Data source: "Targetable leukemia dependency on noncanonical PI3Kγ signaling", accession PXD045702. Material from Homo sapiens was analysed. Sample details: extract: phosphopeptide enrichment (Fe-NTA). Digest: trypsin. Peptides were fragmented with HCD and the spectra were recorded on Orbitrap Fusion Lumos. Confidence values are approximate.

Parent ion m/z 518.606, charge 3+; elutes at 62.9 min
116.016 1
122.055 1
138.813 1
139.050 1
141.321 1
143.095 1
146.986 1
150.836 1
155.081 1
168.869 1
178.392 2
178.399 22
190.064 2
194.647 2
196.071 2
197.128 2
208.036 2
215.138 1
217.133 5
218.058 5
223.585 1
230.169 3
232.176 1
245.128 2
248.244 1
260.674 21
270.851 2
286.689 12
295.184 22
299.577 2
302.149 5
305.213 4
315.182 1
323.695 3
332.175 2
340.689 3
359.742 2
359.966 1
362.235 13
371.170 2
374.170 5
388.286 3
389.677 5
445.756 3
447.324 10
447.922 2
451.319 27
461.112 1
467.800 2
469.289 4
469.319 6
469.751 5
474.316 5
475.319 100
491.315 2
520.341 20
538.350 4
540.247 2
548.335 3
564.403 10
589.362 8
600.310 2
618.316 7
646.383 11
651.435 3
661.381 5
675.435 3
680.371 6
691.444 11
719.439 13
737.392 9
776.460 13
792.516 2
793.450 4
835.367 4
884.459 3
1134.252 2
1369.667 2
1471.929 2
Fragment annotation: 190.064 is int GC[+57.0215]-CO, 217.133 is int PF-CO, 218.058 is int GC[+57.0215], 245.128 is int PF, 260.674 is y2-H3PO4^2, 302.149 is int PFG, 305.213 is intact tag, 340.689 is y3-H3PO4^2, 362.235 is b1, 389.677 is y3^2, 447.324 is a2, 451.319 is y1, 475.319 is b2, 520.341 is y2-H3PO4, 540.247 is y6^2, 600.310 is y2-H2O, 618.316 is y2, 680.371 is y3-H3PO4, 691.444 is a4, 719.439 is b4, 737.392 is y4-H3PO4, 776.460 is b5, 835.367 is y4, 884.459 is y5-H3PO4
Candidates:
* [+304.2071]-GLPFGC[+57.0215]S[+79.9663]K[+304.2071] 99%
Mods: a TMTpro tag on the N-terminus, carbamidomethylation on C6, phosphorylation on S7 and a TMTpro tag on K8; Matched intensity: 60%; Bond coverage: 6 of 7; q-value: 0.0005; Observed mass: 1552.796 Da